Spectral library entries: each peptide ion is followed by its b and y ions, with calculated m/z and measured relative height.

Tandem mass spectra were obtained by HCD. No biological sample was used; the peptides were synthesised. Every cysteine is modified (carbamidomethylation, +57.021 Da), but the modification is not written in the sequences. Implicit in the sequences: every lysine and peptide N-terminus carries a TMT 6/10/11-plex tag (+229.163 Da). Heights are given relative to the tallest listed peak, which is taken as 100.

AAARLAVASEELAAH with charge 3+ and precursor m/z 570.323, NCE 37
1298.727  5 b11
1169.684  1 b10
777.446  9 b14(2+)
741.927  35 b13(2+)
706.409  47 b12(2+)
649.867  91 b11(2+)
585.346  20 b10(2+)
540.278  2 y5
520.824  4 b9(2+)
477.308  3 b8(2+)
443.282  1 b3
441.790  2 b7(2+)
411.235  2 y4
372.244  1 b2
301.207  2 b1
300.195  4 b4(2+)
298.151  6 y3
227.114  23 y2
156.077  100 y1

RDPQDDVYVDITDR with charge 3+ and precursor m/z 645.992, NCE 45
1435.670  2 y12
1432.691  1 b10
1218.595  2 b8
1210.559  3 y10
1095.532  3 y9
1055.532  4 b7
980.505  6 y8
956.464  25 b6
881.436  12 y7
841.437  7 b5
726.410  2 b4
718.373  14 y6
716.849  5 b10(2+)
619.305  19 y5
609.801  9 b8(2+)
598.351  12 b3
528.270  10 b7(2+)
504.278  48 y4
501.298  20 b2
478.735  100 b6(2+)
421.222  36 b5(2+)
391.194  8 y3
386.271  10 b1
363.708  8 b4(2+)
299.679  5 b3(2+)
290.146  6 y2
251.153  29 b2(2+)
193.639  15 b1(2+)
175.119  79 y1

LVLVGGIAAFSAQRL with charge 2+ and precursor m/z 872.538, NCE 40
1401.821  18 y14
1302.753  16 y13
1189.669  27 y12
1090.600  23 y11
952.639  10 b8
881.602  10 b7
863.473  8 y8
768.518  32 b6
711.497  8 b5
654.475  16 b4
574.331  7 y5
555.407  50 b3
442.323  78 b2
416.262  7 y3
343.254  100 b1

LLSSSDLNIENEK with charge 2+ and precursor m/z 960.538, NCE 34
1577.822  16 y12
1544.801  6 b12
1464.738  26 y11
1415.758  6 b11
1377.706  14 y10
1301.715  16 b10
1290.674  11 y9
1203.642  10 y8
1172.672  17 b9
1088.615  42 y7
1059.588  30 b8
975.531  24 y6
945.545  28 b7
861.488  19 y5
832.461  80 b6
789.415  1 y12(2+)
748.404  37 y4
717.434  9 b5
630.402  18 b4
619.361  49 y3
602.325  3 y8(2+)
543.370  34 b3
505.318  23 y2
456.338  70 b2
376.276  61 y1
343.254  100 b1

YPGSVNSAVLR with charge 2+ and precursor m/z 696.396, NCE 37
1104.589  8 b9
1005.520  14 b8
999.558  100 y10
934.483  5 b7
902.505  10 y9
847.451  4 b6
845.484  3 y8
758.452  5 y7
733.408  11 b5
659.383  7 y6
634.340  8 b4
547.308  3 b3
500.283  4 y10(2+)
490.286  2 b2
458.309  3 y4
393.234  50 b1
387.271  2 y3
288.203  5 y2
175.119  61 y1

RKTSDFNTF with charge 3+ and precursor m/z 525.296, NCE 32
704.901  15 b8(2+)
654.377  100 b7(2+)
597.356  16 b6(2+)
523.822  64 b5(2+)
267.134  19 y2
166.086  43 y1

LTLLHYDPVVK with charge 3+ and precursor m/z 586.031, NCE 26
1086.615  3 y7
1085.619  5 b7
949.556  8 y6
807.529  5 b5
786.492  16 y5
690.908  2 b10(2+)
671.465  61 y4
670.470  19 b4
641.374  5 b9(2+)
591.840  3 b8(2+)
574.413  3 y3
557.386  3 b3
543.811  55 y7(2+)
543.313  100 b7(2+)
485.800  14 b6(2+)
475.344  10 y2
404.268  32 b5(2+)
393.750  2 y5(2+)
376.276  6 y1
336.236  14 y4(2+)

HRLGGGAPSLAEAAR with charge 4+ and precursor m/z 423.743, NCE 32
807.479  1 b6
717.389  6 y7
630.357  7 y6
623.865  4 b11(2+)
588.346  19 b10(2+)
531.804  100 b9(2+)
517.273  69 y5
488.288  27 b8(2+)
446.236  61 y4
439.762  74 b7(2+)
404.243  15 b6(2+)
367.229  2 b1
317.193  49 y3
269.831  1 b6(3+)
259.140  2 y5(2+)
246.156  13 y2
175.119  42 y1

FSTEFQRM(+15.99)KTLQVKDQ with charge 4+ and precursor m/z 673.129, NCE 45
1157.135  7 y15(2+)
1060.620  9 y7
986.540  12 b12(2+)
969.488  17 b6
959.572  15 y6
846.488  17 y5
841.429  30 b5
718.430  29 y4
709.443  10 y8(2+)
694.361  100 b4
619.361  44 y3
565.318  39 b3
563.298  16 b7(2+)
473.297  16 y8(3+)
464.271  38 b2
377.239  47 b1
262.103  8 y2
147.076  10 y1

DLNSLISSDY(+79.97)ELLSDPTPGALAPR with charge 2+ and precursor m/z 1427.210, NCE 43
1174.615  2 b9
972.556  3 b7
885.524  12 b6
879.505  100 y9
782.452  2 y8
772.440  24 b5
681.404  17 y7
659.356  41 b4
584.352  1 y6
572.324  33 b3
527.330  4 y5
458.281  17 b2
456.293  3 y4
345.197  48 b1
343.209  7 y3
272.172  15 y2
175.119  8 y1